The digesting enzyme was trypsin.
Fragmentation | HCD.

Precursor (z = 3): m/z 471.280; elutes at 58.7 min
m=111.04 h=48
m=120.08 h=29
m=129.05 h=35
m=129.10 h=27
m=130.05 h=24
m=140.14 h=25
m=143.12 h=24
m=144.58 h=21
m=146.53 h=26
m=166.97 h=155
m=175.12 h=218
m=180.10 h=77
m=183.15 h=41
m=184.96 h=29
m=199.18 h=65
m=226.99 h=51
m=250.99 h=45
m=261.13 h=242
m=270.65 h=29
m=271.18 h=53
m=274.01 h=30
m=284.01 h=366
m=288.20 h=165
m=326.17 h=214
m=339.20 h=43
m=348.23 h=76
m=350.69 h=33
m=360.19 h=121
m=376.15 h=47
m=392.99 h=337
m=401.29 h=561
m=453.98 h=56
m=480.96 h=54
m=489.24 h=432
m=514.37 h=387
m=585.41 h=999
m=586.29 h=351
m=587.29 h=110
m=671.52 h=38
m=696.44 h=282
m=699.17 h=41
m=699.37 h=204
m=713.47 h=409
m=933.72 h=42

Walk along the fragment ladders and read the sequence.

Neutral precursor mass: 1410.818 Da, from m/z 471.280 at charge 3+.

We read the y series from the C-terminus, starting from water plus a proton (19.018):
y1 175.12: +156.10 = R
y2 288.20: +113.08 = L/I
y3 401.29: +113.09 = L/I
y4 514.37: +113.08 = L/I
y5 585.41: +71.04 = A
y6 713.47: +128.06 = Q
Gap between the last y ion and the whole peptide (MH+): 698.36 = a gap (residues unknown)

From the N-terminus, the b series, with one proton (1.007) as its origin:
b2 261.13: +260.12 = a mass that would fit L/I + M(+15.99), or P + Y
b3 360.19: +99.06 = V
b4 489.24: +129.05 = E
b5 586.29: +97.05 = P
b6 699.37: +113.08 = L/I

Putting the steps together: <gap 260.12>VEPLQALLLR. This is not a full sequence. Mass does not tell L from I, so L stands for either.

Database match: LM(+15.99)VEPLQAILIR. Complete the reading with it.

- LM(+15.99): calculated 260.119, observed 260.12
Whole peptide: calculated 1410.827 Da, measured 1410.818.

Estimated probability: 90%
What each peak is:
585.41 → y5
401.29 → y3
489.24 → b4
713.47 → y6
514.37 → y4
586.29 → b5
696.44 → y6-NH3
261.13 → b2
175.12 → y1
326.17 → int. VEP
699.37 → b6
288.20 → y2
360.19 → b3
271.18 → y2-NH3
376.15 → int. M(+15.99)VE
339.20 → int. PLQ